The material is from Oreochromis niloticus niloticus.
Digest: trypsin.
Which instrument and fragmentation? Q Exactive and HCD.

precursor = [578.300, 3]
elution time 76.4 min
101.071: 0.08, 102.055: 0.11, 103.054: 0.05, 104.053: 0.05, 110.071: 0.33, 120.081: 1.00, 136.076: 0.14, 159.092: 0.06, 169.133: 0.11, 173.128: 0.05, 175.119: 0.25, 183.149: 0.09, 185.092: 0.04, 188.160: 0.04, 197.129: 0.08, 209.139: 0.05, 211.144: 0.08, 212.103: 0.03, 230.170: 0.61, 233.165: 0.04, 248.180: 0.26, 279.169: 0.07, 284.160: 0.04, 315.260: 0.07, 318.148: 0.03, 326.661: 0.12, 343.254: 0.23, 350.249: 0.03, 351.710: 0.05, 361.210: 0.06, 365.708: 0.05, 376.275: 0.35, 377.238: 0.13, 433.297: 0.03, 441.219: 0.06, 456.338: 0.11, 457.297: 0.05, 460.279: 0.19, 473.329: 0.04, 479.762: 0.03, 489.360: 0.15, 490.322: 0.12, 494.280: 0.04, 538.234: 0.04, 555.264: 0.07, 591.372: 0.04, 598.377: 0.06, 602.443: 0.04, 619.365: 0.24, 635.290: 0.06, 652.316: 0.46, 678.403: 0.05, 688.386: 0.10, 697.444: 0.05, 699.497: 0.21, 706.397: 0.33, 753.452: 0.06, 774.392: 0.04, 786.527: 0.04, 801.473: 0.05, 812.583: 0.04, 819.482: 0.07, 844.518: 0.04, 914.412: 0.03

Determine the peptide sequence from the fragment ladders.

The precursor at m/z 578.300, charge 3+, has a neutral mass of 1731.878 Da.

In the y series, reading runs from the C-terminus and begins at water plus a proton (19.018):
y1 175.119: +156.101 = R
y3 441.219: +266.100 = tentatively E + H, order unknown
y4 555.264: +114.045 = N
y5 652.316: +97.052 = P
y7 914.412: +262.096 = tentatively D + F, or M + M, order unknown
Last y ion to whole peptide (MH+): 818.47 = a gap of unknown composition

We read the b series from the N-terminus, starting from a proton (1.007):
b1 377.238: +376.231 = F with the terminal +229.16
b2 490.322: +113.084 = L/I
b3 619.365: +129.043 = E
b4 706.397: +87.032 = S
b5 819.482: +113.085 = L/I

So far the sequence reads [TMT6plex]-FLESL<262.096>PN<266.100>R, with masses in place of the unread parts. L stands for leucine or isoleucine, which have the same mass.

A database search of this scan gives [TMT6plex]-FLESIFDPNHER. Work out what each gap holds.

FD accounts for the 262.096 gap (calc. 262.095).
HE accounts for the 266.100 gap (calc. 266.102).
The whole peptide comes to 1731.878 Da, against 1731.878 measured.

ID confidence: 99%
Labelled peaks: 120.081 -> imm. F, 230.170 -> whole tag, 652.316 -> y5+, 110.071 -> imm. H, 706.397 -> b4+, 175.119 -> y1+, 619.365 -> b3+, 377.238 -> b1+, 326.661 -> y5++, 490.322 -> b2+, 102.055 -> imm. E, 688.386 -> b4-H2O+, 555.264 -> y4+, 819.482 -> b5+, 635.290 -> y5-NH3+, 441.219 -> y3+, 678.403 -> a4+, 801.473 -> b5-H2O+, 591.372 -> a3+, 538.234 -> y4-NH3+, 212.103 -> PN internal, 914.412 -> y7+, 318.148 -> y5-NH3++